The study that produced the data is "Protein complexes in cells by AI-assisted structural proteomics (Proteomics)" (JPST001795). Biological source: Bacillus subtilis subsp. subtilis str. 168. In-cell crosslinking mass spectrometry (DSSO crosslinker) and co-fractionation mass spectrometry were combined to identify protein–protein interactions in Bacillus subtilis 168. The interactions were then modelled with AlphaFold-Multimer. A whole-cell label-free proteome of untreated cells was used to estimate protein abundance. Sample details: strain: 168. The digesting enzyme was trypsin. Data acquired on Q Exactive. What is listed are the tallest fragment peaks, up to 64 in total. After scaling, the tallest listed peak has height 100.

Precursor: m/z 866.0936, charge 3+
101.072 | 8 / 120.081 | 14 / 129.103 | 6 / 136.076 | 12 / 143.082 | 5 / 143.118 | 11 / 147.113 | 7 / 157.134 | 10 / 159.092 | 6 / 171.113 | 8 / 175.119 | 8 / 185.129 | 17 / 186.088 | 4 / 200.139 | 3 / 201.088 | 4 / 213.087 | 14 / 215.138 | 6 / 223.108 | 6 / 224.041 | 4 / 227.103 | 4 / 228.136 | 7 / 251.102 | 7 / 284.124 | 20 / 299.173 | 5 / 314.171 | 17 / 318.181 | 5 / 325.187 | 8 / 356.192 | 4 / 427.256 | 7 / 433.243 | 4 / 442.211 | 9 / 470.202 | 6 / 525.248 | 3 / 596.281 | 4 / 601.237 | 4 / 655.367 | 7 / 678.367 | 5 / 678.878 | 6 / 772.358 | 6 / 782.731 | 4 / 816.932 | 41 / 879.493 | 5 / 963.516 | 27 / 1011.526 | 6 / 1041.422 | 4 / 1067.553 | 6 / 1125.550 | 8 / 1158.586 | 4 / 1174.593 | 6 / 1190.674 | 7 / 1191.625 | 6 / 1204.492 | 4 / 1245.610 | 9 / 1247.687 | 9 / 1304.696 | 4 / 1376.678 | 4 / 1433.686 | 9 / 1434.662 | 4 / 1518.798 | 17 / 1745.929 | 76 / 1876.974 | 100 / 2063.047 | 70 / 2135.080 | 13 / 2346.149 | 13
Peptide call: YSPDAWMLNYSNPAAIVAEATRR
Estimated probability: 0.90
Mods: none; Elemental formula: C115H174N32O35S; Monoisotopic mass: 2595.2540 Da; Matched intensity: 64%; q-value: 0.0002; Observed mass: 2595.259 Da
Labelled peaks: y1 (175.12); y13(2+) (678.37); y14 (1518.80); y15(2+) (816.93); y16 (1745.93); y17 (1876.97); y18 (2063.05); y19(2+) (1067.55); y21 (2346.15); y21(3+) (782.73); b2 (251.10); a2 (223.11); internal-AA (143.08); internal-VA-CO (143.12); internal-AI-CO (157.13); internal-VA (171.11); internal-AI (185.13); internal-LN-CO (200.14); internal-AE (201.09); internal-PD (213.09); internal-LN (228.14); internal-PDA (284.12); internal-PDAW (470.20); Imm-Y (136.08); Imm-W (159.09)